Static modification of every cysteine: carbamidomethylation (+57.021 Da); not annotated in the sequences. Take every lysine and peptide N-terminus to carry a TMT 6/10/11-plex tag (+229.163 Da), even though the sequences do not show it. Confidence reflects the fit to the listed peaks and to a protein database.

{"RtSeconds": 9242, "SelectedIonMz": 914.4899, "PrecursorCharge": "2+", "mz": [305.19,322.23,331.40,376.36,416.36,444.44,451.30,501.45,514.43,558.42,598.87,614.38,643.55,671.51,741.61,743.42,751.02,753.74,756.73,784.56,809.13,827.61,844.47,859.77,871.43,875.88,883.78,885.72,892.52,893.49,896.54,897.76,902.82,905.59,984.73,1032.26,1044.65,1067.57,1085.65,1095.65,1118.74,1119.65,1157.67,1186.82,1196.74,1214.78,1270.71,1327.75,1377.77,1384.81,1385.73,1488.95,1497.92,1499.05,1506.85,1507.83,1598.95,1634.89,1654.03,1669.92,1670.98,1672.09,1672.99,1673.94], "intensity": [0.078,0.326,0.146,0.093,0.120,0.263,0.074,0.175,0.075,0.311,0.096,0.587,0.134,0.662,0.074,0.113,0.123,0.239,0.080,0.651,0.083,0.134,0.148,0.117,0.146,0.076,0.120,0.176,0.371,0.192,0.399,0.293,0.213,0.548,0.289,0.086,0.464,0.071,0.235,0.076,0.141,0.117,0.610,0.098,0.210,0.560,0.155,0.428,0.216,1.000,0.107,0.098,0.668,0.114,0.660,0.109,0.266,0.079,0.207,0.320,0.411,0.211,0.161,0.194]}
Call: TIGGLLEATEYEFR, firm
Elemental formula: C80[13C]4H131N18[15N]O26
Intensity explained: 67%
Bonds covered: 12 of 13
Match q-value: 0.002
Protein: Titin (Ttn, A2ASS6)
Location: 32280-32293
Measured neutral mass: 1826.965 Da
Termini: one end was not made by the enzyme
Interpreted peaks: 305.19: y2-NH3 | 322.23: y2 | 331.40: b1 | 416.36: a2 | 444.44: b2 | 451.30: y3 | 501.45: b3 | 558.42: b4 | 614.38: y4 | 643.55: a5 | 671.51: b5 | 743.42: y5 | 784.56: b6 | 844.47: y6 | 905.59: precursor-H2O++ | 984.73: b8 | 1044.65: y8 | 1067.57: b9-H2O | 1085.65: b9 | 1157.67: y9 | 1186.82: a10 | 1196.74: b10-H2O | 1214.78: b10 | 1270.71: y10 | 1327.75: y11 | 1377.77: b11 | 1384.81: y12 | 1385.73: y12 13C | 1488.95: b12-H2O | 1497.92: y13 | 1499.05: y13 13C | 1506.85: b12 | 1507.83: b12 13C | 1654.03: b13

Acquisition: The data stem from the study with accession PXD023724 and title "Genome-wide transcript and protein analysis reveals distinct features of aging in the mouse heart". Species: Mus musculus. Cross-sectional aging study of hearts from genetically diverse Diversity Outbred mice at 6, 12 and 18 months of age, combining transcriptome and TMT proteome data to find age-related changes and genetic loci modulating them. Ten mice of mixed age and sex were labelled per TMT 10-plex batch, and each batch was fractionated. Recorded for this sample: strain: Diversity Outbred; material: heart; mixed in run: 10 mice of ages 6, 12 and 18 months, both sexes. Enzyme used for proteolysis: trypsin. Which instrument and fragmentation? Orbitrap Fusion and CID. Fragment tolerance: 0.5 m/z.